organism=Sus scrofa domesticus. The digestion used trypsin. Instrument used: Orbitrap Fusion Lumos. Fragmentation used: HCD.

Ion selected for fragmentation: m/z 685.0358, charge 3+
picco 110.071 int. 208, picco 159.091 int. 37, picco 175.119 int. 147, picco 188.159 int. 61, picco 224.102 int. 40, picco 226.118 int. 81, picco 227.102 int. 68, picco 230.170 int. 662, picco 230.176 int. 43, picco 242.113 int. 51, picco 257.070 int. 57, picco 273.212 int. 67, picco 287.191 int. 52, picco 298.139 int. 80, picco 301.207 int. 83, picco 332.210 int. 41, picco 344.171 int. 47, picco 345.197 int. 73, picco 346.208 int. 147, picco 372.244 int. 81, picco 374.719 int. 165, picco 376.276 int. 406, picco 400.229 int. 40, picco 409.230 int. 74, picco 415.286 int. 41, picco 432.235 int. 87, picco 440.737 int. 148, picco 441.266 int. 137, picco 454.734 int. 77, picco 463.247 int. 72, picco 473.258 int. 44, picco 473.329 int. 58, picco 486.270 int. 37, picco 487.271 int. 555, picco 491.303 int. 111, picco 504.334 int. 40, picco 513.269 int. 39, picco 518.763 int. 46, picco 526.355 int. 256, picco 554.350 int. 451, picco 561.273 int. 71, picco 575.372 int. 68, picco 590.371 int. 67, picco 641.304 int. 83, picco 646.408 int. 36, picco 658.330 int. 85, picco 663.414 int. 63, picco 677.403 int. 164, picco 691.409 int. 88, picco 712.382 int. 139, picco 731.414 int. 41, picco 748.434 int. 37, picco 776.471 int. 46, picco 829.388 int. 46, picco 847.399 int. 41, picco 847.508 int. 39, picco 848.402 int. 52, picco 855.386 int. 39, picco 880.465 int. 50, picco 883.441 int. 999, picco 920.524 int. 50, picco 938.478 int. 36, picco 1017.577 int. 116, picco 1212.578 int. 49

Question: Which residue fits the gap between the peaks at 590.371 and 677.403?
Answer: Gap of 87.032 observed, consistent with residue mass 87.032 for serine (S).

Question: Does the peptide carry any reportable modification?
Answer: Reportable modification: yes; a TMT 6/10/11-plex tag on the N-terminus, carbamidomethylation on C7 and a TMT 6/10/11-plex tag on K16.

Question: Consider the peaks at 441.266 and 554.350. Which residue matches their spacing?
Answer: The two peaks differ by 113.084; this matches leucine or isoleucine (L/I), residue mass 113.084.

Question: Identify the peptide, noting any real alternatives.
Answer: [+229.1629]-GPGLHGC[+57.0215]QPGSVSVDK[+229.1629] (confident)

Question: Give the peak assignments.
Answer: 110.071 [H immonium], 224.102 [PGS-H2O internal], 230.170 [tag ion], 242.113 [PGS internal], 287.191 [b1], 346.208 [b5++], 374.719 [b6++], 376.276 [y1], 441.266 [b3], 454.734 [b7++], 491.303 [y2], 518.763 [b8++], 526.355 [a4], 554.350 [b4], 590.371 [y3], 663.414 [a5], 677.403 [y4], 691.409 [b5], 748.434 [b6], 776.471 [y5], 920.524 [y7], 1017.577 [y8]
Further peaks fit a co-eluting peptide: [+229.1629]-AADPQPEAWR (2+), giving 175.119 [y1], 372.244 [b2], 432.235 [y3], 487.271 [b3], 658.330 [y5], 712.382 [b5], 883.441 [y7], 938.478 [b7]